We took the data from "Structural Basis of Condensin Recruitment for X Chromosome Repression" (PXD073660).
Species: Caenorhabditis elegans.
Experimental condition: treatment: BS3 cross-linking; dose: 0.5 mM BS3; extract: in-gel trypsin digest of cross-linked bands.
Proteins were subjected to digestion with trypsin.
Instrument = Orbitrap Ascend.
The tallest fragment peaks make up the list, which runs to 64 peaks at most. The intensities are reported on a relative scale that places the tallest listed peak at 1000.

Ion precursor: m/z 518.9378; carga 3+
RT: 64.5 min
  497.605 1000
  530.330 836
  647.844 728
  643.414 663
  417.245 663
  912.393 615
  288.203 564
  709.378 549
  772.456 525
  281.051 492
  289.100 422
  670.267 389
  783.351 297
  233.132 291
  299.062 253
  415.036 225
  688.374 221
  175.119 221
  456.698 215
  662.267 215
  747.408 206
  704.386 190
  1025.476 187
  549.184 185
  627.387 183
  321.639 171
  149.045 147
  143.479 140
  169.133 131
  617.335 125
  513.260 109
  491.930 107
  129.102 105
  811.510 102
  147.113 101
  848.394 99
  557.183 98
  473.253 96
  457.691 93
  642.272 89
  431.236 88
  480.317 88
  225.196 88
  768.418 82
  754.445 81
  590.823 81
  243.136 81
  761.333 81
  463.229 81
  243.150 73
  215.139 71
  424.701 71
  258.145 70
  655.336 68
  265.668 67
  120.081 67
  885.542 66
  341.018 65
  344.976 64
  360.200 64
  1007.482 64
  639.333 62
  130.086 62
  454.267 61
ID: unassigned